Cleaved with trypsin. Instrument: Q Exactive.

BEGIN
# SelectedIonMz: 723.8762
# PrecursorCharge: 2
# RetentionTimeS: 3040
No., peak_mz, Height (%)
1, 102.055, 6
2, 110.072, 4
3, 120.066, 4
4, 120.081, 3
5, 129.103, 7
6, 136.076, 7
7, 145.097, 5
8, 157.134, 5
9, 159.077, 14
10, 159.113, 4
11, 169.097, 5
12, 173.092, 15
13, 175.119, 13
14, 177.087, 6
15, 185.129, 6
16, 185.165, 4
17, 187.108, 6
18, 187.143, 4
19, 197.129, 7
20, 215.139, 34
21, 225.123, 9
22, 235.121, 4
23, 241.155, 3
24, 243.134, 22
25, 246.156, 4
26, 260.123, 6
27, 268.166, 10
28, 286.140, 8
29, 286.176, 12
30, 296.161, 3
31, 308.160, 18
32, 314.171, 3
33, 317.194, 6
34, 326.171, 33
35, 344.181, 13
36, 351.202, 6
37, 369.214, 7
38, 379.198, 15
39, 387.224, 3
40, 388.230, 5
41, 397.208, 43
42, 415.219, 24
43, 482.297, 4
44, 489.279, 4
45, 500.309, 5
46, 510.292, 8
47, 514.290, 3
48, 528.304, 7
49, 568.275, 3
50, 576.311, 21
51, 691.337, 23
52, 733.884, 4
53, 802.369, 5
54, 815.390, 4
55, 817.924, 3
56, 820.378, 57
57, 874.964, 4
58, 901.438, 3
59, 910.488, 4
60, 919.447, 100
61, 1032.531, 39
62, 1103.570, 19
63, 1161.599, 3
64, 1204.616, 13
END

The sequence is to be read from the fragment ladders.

From precursor m/z 723.8762 and charge 2+, the neutral mass comes to 1445.738 Da.

y fragments, read from the C-terminus, starting with one water and one proton (19.018):
y1 175.119: +156.101 = R
y2 246.156: +71.037 = A
y3 317.194: +71.038 = A
y4 388.230: +71.036 = A
y5 489.279: +101.049 = T
y6 576.311: +87.032 = S
y7 691.337: +115.026 = D
y8 820.378: +129.041 = E
y9 919.447: +99.069 = V
y10 1032.531: +113.084 = L/I
y11 1103.570: +71.039 = A
y12 1204.616: +101.046 = T
MH+ minus the last y ion: 242.13 = a gap, perhaps E + L/I, or K + N

With a proton (1.007) as the starting point, the b ladder from the N-terminus reads:
b2 243.134: +242.127 = a gap, perhaps E + L/I, or K + N
b3 344.181: +101.047 = T
b4 415.219: +71.038 = A
b5 528.304: +113.085 = L/I

These steps get as far as (242.127 Da)TALVEDSTAAAR, leaving the gaps open. L stands for leucine or isoleucine, which have the same mass.

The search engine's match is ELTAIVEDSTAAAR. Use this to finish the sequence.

EL weighs 242.127, for the gap of 242.127.
Total: 1445.736 Da calculated, 1445.738 Da from the precursor.

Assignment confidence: 99%
Fragment ions: 102.055 -> a1, 145.097 -> int. TA-CO, 157.134 -> int. AI-CO, 173.092 -> int. TA, 175.119 -> y1, 185.129 -> int. AI, 215.139 -> a2, 225.123 -> b2-H2O, 243.134 -> b2, 246.156 -> y2, 260.123 -> int. STA, 268.166 -> int. LTA-H2O, 286.176 -> int. LTA, 317.194 -> y3, 326.171 -> b3-H2O, 344.181 -> b3, 387.224 -> a4, 388.230 -> y4, 397.208 -> b4-H2O, 415.219 -> b4, 489.279 -> y5, 500.309 -> a5, 510.292 -> b5-H2O, 528.304 -> b5, 576.311 -> y6, 691.337 -> y7, 802.369 -> y8-H2O, 820.378 -> y8, 901.438 -> y9-H2O, 919.447 -> y9, 1032.531 -> y10, 1103.570 -> y11, 1204.616 -> y12